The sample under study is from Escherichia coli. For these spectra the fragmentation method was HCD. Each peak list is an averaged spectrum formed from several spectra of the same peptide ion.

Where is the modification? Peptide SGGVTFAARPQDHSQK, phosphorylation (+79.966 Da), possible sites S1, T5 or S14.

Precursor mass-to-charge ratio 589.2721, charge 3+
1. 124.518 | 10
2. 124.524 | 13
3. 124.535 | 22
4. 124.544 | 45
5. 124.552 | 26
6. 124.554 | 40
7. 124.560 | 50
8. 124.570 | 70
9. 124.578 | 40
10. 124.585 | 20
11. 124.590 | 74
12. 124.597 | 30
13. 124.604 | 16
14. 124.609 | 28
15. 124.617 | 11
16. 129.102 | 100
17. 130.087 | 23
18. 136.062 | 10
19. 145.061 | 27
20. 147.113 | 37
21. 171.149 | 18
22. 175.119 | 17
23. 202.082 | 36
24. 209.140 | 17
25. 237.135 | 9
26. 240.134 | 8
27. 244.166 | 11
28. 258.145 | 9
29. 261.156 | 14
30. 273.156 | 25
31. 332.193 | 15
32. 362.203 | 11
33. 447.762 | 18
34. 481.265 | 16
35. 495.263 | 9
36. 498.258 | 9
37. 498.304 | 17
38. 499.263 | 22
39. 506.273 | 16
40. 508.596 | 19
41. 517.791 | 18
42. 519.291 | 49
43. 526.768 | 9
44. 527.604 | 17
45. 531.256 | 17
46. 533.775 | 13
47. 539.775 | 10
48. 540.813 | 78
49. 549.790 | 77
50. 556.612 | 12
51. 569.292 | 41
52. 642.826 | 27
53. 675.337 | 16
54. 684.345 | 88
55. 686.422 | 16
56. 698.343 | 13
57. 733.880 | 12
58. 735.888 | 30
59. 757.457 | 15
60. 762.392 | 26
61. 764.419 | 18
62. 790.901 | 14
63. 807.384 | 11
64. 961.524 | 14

b2 at 145.061 and b3 at 202.082 can be matched with the modification on T5, but not with it on S1. The ions y4 at 499.263, y10^2+ at 569.292 and y11^2+ at 642.826 fit T5 and not S14. Localized to T5: SGGVT(ph)FAARPQDHSQK.

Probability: 99%
Annotated peaks: 129.10 y1-H2O, 130.09 y1-NH3, 145.06 b2, 147.11 y1, 202.08 b3, 258.15 y2-NH3, 362.20 y3, 498.26 y8^2+, 499.26 y4, 531.26 b6-H3PO4, 533.78 y9^2+, 556.61 precursor-H3PO4^3+, 569.29 y10^2+, 642.83 y11^2+, 684.35 y12-H3PO4^2+, 733.88 y13-H3PO4^2+, 762.39 y14-H3PO4^2+, 790.90 y15-H3PO4^2+